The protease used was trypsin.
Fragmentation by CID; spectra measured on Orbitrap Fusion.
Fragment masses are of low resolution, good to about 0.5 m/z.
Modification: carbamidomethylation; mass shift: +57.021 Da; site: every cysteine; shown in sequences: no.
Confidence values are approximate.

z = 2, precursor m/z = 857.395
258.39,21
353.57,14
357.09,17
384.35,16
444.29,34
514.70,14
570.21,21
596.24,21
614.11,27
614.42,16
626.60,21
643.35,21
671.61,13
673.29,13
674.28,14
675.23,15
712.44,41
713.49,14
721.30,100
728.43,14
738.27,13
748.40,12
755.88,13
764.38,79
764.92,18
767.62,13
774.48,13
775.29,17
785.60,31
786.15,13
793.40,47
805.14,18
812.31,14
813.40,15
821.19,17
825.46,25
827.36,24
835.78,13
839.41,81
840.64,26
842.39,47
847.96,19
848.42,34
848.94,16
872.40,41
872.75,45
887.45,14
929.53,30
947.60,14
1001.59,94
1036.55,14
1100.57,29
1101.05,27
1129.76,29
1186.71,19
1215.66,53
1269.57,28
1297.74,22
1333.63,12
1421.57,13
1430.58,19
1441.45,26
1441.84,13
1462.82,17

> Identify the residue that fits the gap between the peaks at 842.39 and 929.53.
They sit 87.14 apart, and that matches serine (S) (residue mass 87.03).

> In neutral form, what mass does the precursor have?
Neutral mass = 2 × (m/z − 1.00728) = 1712.775 Da.

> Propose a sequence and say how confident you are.
SGQPEDVESPEAVQGGK, 99%

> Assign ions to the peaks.
721.30 [y14^2]; 1001.59 [y10]; 1215.66 [y12]; 842.39 [b8]; 872.75 [y9]; 848.42 [p-18^2]; 785.60 [y8]; 929.53 [b9]; 1100.57 [y11]; 614.11 [b6]; 825.46 [b8-17]; 596.24 [b6-18]; 1441.84 [y14]